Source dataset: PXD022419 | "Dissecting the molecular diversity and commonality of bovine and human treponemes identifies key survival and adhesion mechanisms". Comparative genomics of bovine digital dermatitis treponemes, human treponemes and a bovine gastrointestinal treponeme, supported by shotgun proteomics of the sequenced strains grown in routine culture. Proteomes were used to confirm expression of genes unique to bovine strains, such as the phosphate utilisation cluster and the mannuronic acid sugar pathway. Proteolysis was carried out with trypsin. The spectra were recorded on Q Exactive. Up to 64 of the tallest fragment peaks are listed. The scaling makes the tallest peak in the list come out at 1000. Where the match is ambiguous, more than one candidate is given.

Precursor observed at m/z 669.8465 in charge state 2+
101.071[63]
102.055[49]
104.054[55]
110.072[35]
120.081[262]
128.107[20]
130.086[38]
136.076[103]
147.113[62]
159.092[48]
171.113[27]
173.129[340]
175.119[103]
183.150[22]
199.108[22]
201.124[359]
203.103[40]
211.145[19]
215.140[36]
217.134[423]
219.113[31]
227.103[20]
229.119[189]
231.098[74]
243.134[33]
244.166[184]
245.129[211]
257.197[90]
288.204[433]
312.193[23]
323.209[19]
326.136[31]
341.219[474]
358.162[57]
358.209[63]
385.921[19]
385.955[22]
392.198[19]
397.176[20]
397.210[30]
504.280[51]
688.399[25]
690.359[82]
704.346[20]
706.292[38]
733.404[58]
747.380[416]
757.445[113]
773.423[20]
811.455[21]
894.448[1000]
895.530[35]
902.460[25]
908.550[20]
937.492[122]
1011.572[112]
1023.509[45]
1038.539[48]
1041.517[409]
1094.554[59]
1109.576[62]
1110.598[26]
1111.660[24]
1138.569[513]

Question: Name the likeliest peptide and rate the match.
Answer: TVPFFGWTDLR (confidence 0.99)

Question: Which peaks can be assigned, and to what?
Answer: {"175.119": "y1", "288.204": "y2", "504.280": "y4", "690.359": "y5", "747.380": "y6", "894.448": "y7", "1041.517": "y8", "1138.569": "y9", "201.124": "b2", "1023.509": "y8-H2O", "173.129": "a2", "217.134": "int. PF-CO", "229.119": "int. DL", "245.129": "int. PF", "392.198": "int. PFF", "120.081": "Imm-F", "159.092": "Imm-W"}

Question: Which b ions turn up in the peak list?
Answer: b2.